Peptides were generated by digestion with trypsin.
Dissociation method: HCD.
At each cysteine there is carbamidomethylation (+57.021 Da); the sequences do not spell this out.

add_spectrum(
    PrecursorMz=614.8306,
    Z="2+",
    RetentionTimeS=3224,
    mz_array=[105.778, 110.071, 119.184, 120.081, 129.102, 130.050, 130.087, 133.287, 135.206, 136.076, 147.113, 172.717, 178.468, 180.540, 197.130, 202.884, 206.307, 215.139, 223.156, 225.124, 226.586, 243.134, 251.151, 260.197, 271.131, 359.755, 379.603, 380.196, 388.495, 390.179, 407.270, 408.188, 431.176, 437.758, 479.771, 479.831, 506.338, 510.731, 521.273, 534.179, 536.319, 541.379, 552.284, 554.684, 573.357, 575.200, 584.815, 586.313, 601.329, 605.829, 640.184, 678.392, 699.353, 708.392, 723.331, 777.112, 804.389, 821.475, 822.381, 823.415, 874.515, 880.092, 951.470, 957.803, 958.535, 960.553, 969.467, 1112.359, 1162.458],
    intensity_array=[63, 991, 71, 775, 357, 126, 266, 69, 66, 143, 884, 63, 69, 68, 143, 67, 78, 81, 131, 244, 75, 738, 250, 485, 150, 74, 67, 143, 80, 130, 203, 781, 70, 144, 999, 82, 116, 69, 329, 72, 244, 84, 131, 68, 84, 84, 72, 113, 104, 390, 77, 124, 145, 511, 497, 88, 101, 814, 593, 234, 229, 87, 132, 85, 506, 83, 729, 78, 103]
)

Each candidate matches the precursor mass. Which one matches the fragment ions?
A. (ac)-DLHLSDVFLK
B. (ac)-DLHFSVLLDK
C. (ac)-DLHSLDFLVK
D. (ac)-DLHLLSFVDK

Candidate A: (ac)-DLHLSDVFLK.

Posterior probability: 99%
Fragment matches: 479.771 y8²⁺ | 110.071 Imm-H | 147.113 y1 | 821.475 y7 | 408.188 b3 | 120.081 Imm-F | 243.134 a2 | 969.467 b8 | 708.392 y6 | 958.535 y8 | 723.331 b6 | 260.197 y2 | 605.829 precursor-H2O²⁺ | 129.102 y1-H2O | 521.273 b4 | 130.087 y1-NH3 | 251.151 int LH | 536.319 y9²⁺ | 407.270 y3 | 271.131 b2 | 380.196 a3 | 223.156 int LH-CO | 390.179 b3-H2O | 130.050 a1 | 506.338 y4 | 804.389 b7-H2O